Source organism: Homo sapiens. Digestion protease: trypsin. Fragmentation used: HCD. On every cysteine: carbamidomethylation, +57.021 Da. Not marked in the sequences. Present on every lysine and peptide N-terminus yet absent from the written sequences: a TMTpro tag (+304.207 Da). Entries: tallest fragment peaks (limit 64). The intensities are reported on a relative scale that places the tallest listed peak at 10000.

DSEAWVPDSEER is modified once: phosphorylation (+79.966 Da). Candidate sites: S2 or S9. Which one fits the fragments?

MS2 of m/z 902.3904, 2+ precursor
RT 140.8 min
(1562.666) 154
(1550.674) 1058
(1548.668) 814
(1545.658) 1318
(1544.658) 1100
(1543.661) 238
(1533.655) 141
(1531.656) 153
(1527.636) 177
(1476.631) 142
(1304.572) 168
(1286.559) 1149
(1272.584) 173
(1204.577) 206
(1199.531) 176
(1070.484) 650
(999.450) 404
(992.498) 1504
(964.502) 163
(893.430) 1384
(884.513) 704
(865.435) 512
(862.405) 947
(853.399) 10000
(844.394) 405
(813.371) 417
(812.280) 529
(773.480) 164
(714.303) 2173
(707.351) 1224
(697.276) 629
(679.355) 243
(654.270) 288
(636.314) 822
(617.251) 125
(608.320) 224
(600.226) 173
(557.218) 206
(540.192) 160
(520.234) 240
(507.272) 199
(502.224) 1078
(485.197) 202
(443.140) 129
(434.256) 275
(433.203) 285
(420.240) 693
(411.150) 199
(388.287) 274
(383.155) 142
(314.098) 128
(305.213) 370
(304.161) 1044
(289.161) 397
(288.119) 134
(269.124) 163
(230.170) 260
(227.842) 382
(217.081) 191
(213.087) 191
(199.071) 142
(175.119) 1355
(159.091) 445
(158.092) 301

S9 bears the modification, and the peptide is DSEAWVPDS[+79.9663]EER. The site that agrees with b4 at 707.351, b5 at 893.430 and b6 at 992.498 is S9 and not S2.

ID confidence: firm, 99%
Fragment matches: parent-98^2+ = 853.399 | y6-98 = 714.303 | b6 = 992.498 | b5 = 893.430 | y1 = 175.119 | b4 = 707.351 | y11-98 = 1286.559 | y4-98 = 502.224 | y2 = 304.161 | b3 = 636.314 | b1 = 420.240 | y9-98 = 1070.484 | y6 = 812.280 | a5 = 865.435 | imm. W = 159.091 | y7-98 = 813.371 | y8-98 = 999.450 | whole tag = 305.213 | y1-17 = 158.092 | y3 = 433.203 | a4 = 679.355 | a3 = 608.320 | b8 = 1204.577 | b2 = 507.272 | internal-SE = 217.081 | internal-PD = 213.087 | y10-98 = 1199.531 | a6 = 964.502 | internal-SE-18 = 199.071 | internal-SEA = 288.119 | y5-98 = 617.251